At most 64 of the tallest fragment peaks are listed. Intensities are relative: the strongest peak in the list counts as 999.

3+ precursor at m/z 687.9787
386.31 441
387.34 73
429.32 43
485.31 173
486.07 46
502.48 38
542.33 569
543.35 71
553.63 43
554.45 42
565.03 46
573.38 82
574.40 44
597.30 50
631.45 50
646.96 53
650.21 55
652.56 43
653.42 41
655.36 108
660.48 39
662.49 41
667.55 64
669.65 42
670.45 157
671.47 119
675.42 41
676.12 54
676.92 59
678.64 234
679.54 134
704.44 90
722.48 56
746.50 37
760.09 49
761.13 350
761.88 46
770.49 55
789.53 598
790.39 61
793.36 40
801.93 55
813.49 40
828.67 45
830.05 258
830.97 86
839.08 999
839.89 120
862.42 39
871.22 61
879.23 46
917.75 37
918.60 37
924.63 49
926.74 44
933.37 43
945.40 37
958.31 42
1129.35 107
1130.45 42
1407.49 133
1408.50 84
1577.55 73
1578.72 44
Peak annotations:
mz,ion
386.31,y3 +PNR
485.31,y4 +V
542.33,y5 +G
655.36,y6 +L
770.49,y7 +D
933.37,y8 +Y
746.50,y13++
945.40,b7
1129.35,b9 +LA
646.96,b10++ +Y
1407.49,b11 +D
704.44,b11++
761.13,b12++ +L
1577.55,b13 +G
789.53,b13++
839.08,b14++ +V
830.05,b14-H2O++
387.34,y3 iso1
543.35,y5 iso1
1130.45,b9 iso1
1408.50,b11 iso1
1578.72,b13 iso1
Peptide candidates:
1) YYDEMNELAYDLGVPNR - 99%
Modifications: none; Calculated monoisotopic mass: 2060.9150 Da; Matched intensity: 63%; Backbone bonds with an ion: 8 of 16; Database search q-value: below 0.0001; Observed mass: 2060.914 Da

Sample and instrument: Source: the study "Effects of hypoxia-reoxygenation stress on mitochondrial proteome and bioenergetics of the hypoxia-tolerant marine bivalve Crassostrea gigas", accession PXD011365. The sample under study is from Magallana gigas. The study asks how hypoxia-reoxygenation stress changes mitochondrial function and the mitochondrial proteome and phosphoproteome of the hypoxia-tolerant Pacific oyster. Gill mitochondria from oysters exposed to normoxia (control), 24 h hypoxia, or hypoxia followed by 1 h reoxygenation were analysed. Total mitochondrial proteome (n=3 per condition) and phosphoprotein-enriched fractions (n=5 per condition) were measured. The sample: material: gill mitochondria; extract: phosphoprotein-enriched mitochondrial proteins. The proteins had been digested by trypsin. Fragments were measured at unit resolution, so match them within 0.5 m/z.